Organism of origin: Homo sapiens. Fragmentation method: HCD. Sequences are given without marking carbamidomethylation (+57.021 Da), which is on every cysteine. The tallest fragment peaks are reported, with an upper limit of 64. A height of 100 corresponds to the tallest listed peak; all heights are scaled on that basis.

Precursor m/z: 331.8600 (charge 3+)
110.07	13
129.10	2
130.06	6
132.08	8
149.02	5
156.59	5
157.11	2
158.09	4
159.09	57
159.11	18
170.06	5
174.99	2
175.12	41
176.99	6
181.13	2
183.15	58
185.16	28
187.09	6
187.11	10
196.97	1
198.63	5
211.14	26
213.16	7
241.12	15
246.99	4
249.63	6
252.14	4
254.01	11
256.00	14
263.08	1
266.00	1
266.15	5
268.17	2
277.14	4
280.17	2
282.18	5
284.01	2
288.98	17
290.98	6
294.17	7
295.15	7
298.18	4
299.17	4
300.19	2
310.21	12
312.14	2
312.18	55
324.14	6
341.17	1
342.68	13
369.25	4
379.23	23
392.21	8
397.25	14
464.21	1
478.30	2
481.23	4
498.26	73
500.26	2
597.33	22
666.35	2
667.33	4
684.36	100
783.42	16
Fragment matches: {"H immonium": 110.07, "y_2²⁺": 156.59, "y_1-H2O": 157.11, "y_1-NH3": 158.09, "W immonium": 159.09, "int VS-CO": 159.11, "y_1": 175.12, "a_2": 183.15, "int IV-CO": 185.16, "int VS": 187.11, "b_2": 211.14, "int IV": 213.16, "y_3-NH3²⁺": 241.12, "y_3²⁺": 249.63, "int IVS-H2O": 282.18, "y_2-H2O": 294.17, "y_2-NH3": 295.15, "y_4²⁺": 299.17, "int IVS": 300.19, "b_3": 310.21, "y_2": 312.18, "int WH": 324.14, "y_5²⁺": 342.68, "a_4": 369.25, "b_4-H2O": 379.23, "y_6²⁺": 392.21, "b_4": 397.25, "b_5-H2O": 478.30, "y_3-NH3": 481.23, "y_3": 498.26, "y_4": 597.33, "y_5-H2O": 666.35, "y_5-NH3": 667.33, "y_5": 684.36, "y_6": 783.42}
Matches:
1. PIVSVWHR: 99%
PTMs: none
Chemical formula: C47H72N14O10
Monoisotopic mass: 992.5556 Da
Precursor mass error: +2.6 ppm
Intensity explained: 83%
Backbone bonds with an ion: 6 of 7
Protein: Regulation of nuclear pre-mRNA domain-containing protein 1B (RPRD1B, Q9NQG5)
Position in protein: 39-46
Observed mass: 992.558 Da
Order not fixed by the main ion series: P1-I2